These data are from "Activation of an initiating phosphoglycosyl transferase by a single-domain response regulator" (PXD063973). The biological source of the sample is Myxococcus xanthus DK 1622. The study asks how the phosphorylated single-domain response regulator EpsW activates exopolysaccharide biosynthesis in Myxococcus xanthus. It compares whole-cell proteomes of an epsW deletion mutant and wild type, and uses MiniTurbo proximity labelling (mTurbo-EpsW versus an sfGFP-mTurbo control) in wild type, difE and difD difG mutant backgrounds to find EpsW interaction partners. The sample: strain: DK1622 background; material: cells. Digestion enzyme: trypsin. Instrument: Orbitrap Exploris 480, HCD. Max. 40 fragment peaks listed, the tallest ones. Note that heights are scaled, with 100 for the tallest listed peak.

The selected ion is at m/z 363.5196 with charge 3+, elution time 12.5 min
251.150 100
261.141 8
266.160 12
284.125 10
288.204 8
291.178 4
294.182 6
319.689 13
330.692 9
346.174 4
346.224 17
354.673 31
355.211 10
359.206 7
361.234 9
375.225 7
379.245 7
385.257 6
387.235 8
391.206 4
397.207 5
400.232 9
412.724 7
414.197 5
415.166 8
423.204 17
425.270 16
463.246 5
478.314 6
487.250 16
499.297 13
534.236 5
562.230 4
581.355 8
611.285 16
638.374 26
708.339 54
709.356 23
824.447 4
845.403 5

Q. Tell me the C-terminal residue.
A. Arginine, R.

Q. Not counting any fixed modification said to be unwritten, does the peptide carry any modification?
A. None.

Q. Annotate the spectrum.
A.
ion	m/z
y6	638.374
y3	425.270
y6 2+	319.689
y7 2+	355.211
y2	288.204
y5	581.355
y8 2+	412.724
y9 2+	463.246
y8	824.447
y5 2+	291.178

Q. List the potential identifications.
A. YTDAGGVHLR 0.99
Another precursor seems to contribute: IKHPGEMFK, 3+, precursor 362.86. Ions: y2 294.182, b3 379.245, y5 611.285, y6 708.339, y7 845.403